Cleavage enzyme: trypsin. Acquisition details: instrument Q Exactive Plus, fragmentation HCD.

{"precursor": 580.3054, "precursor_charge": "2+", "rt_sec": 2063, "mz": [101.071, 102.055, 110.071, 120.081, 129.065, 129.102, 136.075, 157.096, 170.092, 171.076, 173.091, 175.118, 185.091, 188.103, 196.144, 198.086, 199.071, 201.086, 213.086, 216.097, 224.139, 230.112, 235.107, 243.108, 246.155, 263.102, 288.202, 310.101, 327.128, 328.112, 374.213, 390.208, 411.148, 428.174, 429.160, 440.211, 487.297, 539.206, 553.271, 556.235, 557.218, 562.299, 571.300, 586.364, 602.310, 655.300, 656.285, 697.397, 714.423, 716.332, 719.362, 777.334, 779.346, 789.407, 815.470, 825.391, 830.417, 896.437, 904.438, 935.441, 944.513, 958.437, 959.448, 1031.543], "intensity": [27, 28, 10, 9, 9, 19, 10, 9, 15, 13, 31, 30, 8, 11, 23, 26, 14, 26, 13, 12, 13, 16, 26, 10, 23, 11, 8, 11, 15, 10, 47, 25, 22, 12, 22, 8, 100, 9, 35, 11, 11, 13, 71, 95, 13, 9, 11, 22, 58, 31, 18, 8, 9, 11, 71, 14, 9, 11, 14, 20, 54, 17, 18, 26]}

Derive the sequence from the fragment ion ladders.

The precursor ion (m/z 580.3054, charge 2+) has a neutral mass of 1158.596 Da.

We read the y series from the C-terminus, starting from water plus a proton (19.018):
y1 175.118: +156.100 = R
y2 246.155: +71.037 = A
y3 374.213: +128.058 = Q
y4 487.297: +113.084 = L/I
y5 586.364: +99.067 = V
y6 714.423: +128.059 = Q
y7 815.470: +101.047 = T
y8 944.513: +129.043 = E
y9 1031.543: +87.030 = S
Subtracting the last y ion from MH+: 128.06 = Q

The peptide comes out as QSETQVIQAR, calculated mass 1158.599 Da. The mass differences alone cannot distinguish L from I.

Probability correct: 99%
Assigned peaks: 487.297 = y4, 586.364 = y5, 571.300 = p-H2O++, 815.470 = y7, 714.423 = y6, 944.513 = y8, 374.213 = y3, 175.118 = y1, 102.055 = imm. E, 101.071 = a1, 198.086 = b2-H2O, 1031.543 = y9, 246.155 = y2, 429.160 = b4-NH3, 697.397 = y6-NH3, 230.112 = internal TQ, 327.128 = b3-H2O, 199.071 = b2-NH3, 216.097 = b2, 428.174 = b4-H2O, 557.218 = b5-NH3, 656.285 = b6-NH3, 896.437 = b8-H2O, 556.235 = b5-H2O, 188.103 = a2, 328.112 = b3-NH3, 655.300 = b6-H2O